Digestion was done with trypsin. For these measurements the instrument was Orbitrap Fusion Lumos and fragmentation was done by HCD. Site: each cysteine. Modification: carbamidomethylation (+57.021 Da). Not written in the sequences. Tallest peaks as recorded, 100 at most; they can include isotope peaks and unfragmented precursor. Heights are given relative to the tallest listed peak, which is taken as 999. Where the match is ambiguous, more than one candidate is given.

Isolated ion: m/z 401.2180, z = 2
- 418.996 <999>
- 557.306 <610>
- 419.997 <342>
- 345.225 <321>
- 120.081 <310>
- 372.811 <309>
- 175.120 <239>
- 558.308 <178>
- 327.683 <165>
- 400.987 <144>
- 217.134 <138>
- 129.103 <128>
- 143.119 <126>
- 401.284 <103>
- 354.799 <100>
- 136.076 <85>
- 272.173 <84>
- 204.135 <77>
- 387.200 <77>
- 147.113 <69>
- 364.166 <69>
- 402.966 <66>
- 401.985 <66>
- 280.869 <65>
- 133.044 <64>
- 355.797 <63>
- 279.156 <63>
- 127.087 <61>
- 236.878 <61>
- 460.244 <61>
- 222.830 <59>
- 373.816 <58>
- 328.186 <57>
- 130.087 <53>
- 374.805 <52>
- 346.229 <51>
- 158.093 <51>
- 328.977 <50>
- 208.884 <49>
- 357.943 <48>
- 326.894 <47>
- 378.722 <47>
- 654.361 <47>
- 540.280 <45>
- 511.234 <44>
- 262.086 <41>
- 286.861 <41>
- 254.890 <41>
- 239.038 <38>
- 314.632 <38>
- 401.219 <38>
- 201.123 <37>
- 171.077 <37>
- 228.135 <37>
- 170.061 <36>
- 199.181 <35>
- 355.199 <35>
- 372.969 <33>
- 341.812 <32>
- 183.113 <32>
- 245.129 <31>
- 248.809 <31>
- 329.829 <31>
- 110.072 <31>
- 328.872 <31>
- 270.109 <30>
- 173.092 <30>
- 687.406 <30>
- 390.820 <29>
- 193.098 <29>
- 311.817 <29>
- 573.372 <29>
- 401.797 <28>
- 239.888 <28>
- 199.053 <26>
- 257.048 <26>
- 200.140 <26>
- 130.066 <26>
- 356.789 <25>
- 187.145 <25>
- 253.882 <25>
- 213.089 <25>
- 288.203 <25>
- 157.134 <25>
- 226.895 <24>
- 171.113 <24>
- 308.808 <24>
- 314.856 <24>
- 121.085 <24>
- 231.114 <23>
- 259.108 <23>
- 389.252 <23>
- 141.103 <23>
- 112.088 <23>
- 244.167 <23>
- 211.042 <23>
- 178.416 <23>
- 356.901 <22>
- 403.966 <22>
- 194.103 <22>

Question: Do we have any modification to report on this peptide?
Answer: The answer is no.

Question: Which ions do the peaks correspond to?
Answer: 112.09 -> immonium R-NH3, 120.08 -> immonium F, 121.09 -> immonium F M+1, 158.09 -> y1-NH3, 175.12 -> y1, 217.13 -> a2, 245.13 -> b2, 270.11 -> int. PDG, 279.16 -> y5²⁺, 288.20 -> y2, 327.68 -> y6²⁺, 328.19 -> y6²⁺ M+1, 345.23 -> y3, 346.23 -> y3 M+1, 401.22 -> p²⁺, 540.28 -> y5-NH3, 557.31 -> y5, 558.31 -> y5 M+1, 654.36 -> y6

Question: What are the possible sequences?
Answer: FPPDGIR
P(correct): 0.95